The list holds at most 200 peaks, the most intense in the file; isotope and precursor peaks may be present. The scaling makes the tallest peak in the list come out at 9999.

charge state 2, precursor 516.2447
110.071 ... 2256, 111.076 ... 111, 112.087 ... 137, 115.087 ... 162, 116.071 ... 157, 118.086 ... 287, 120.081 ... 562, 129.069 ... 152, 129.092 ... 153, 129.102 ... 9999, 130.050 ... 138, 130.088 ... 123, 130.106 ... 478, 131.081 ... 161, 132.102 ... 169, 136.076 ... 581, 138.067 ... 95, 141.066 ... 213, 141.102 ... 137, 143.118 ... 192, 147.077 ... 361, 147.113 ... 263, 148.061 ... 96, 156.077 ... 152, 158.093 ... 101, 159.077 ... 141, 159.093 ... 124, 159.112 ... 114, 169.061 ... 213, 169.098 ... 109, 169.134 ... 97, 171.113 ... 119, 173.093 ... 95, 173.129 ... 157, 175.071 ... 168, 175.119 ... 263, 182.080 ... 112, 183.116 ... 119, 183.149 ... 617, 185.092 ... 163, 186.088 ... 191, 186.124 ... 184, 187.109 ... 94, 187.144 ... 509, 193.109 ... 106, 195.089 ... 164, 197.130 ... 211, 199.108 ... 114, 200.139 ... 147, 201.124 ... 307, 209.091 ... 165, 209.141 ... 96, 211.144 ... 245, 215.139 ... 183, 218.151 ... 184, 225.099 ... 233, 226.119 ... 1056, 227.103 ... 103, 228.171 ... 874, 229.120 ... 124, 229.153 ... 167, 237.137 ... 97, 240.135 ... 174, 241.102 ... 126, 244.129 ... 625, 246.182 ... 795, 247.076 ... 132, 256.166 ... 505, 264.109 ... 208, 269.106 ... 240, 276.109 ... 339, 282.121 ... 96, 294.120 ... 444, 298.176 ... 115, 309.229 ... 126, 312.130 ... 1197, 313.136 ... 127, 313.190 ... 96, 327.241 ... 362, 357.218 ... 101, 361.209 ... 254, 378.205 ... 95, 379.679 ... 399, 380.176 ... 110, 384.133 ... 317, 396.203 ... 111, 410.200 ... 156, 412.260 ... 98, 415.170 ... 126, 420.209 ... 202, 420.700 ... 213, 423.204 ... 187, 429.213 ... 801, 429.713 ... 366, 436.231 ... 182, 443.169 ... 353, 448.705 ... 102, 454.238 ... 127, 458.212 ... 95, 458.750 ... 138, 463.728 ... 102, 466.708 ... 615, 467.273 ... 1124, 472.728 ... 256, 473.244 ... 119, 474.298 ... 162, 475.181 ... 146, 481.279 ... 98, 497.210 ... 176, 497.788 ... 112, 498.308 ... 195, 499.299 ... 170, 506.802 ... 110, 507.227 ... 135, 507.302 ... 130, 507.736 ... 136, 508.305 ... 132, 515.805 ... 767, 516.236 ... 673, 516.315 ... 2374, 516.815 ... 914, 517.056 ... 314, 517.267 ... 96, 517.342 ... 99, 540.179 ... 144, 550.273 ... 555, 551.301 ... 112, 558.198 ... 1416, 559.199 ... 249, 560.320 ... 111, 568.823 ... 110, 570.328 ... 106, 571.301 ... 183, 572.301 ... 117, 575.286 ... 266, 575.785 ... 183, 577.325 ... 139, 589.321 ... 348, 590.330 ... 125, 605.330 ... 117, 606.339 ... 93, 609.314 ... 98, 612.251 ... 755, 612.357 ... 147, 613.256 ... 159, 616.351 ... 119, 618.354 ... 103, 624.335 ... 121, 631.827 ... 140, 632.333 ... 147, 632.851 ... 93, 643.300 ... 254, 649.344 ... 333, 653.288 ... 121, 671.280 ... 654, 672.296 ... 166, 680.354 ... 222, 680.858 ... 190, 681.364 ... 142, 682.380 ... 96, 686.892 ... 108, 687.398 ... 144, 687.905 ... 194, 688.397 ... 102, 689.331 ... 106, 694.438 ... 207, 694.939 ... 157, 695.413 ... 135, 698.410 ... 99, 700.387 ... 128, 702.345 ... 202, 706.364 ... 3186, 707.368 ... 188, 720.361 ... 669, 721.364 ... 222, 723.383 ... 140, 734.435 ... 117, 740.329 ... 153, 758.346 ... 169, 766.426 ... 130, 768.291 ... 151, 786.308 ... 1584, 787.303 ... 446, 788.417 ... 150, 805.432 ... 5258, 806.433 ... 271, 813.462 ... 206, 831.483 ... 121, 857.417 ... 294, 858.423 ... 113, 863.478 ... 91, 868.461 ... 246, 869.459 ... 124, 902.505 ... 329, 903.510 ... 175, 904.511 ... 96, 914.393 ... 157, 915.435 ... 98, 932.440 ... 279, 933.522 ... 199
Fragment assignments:
mz,ion
118.086,y1+
246.182,y2+
361.209,y3+
474.298,y4+
589.321,y5+
720.361,y6+
857.417,y7+
429.213,y7++
472.728,y8++
175.071,b2+
312.130,b3+
443.169,b4+
558.198,b5+
671.280,b6+
786.308,b7+
914.393,b8+
228.171,y2-H2O+
229.153,y2-NH3+
702.345,y6-H2O+
420.209,y7-H2O++
420.700,y7-NH3++
463.728,y8-H2O++
294.120,b3-H2O+
768.291,b7-H2O+
448.705,b8-H2O++
147.077,a2+
507.736,precursor-NH3++
384.133,int. HMD
110.071,immonium H
111.076,immonium H 13C
313.136,b3+ 13C
429.713,y7++ 13C
559.199,b5+ 13C
721.364,y6+ 13C
858.423,y7+ 13C
Likeliest peptide: SSHMDIDKV, probability 99%
Monoisotopic mass: 1030.4753 Da
Precursor error: -0.5 ppm
Protein: Aldehyde dehydrogenase 1A1 (ALDH1A1, P00352)
Position in protein: 234-242
Protein's organism: Homo sapiens

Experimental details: The study's record names Escherichia coli and Homo sapiens. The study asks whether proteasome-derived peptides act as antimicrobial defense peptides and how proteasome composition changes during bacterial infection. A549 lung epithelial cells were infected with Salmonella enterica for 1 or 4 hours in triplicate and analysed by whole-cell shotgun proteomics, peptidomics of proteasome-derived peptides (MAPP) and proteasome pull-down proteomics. Recorded for this sample: strain: A549; material: cells. The workflow contained no protease digestion step. These are HCD spectra acquired on Orbitrap Exploris 480.